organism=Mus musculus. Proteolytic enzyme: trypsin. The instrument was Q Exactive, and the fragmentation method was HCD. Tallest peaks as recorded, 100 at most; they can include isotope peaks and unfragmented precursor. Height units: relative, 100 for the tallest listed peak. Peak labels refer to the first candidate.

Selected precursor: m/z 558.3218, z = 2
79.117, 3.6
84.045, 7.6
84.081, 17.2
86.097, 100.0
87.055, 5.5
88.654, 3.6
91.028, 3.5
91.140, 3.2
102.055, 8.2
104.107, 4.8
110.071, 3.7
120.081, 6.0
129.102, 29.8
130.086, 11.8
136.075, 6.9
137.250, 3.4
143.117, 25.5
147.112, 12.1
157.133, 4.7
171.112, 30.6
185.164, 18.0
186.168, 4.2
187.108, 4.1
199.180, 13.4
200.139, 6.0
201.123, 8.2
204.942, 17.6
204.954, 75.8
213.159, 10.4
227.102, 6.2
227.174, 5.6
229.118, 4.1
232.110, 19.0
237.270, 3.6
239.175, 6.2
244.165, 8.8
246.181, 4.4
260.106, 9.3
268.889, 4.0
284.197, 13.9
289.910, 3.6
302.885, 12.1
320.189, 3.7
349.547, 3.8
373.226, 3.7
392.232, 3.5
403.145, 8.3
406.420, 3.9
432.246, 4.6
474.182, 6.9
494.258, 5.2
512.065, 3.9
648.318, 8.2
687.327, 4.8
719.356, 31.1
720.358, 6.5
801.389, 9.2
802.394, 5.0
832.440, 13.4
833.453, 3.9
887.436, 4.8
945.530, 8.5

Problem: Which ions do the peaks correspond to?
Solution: 147.112 is y1 +K, 246.181 is y2 +V, 432.246 is y4 +DA, 648.318 is y6 +SE, 719.356 is y7 +A, 832.440 is y8 +I, 945.530 is y9 +I, 171.112 is b2 +AV, 284.197 is b3 +I, 129.102 is y1-H2O, 130.086 is y1-NH3, 143.117 is a2, 403.145 is internal ASED, 84.045 is immonium E-H2O, 84.081 is immonium K-NH3, 86.097 is immonium L/I, 102.055 is immonium E, 720.358 is y7 isotope

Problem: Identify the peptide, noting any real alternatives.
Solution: AVIIASEDAVK (confidence 90%)

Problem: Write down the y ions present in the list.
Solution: y1, y2, y4, y6, y7, y8 and y9.

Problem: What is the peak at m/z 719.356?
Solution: Assignment for m/z 719.356: y7, i.e. the last 7 residues (ASEDAVK), charge 1+.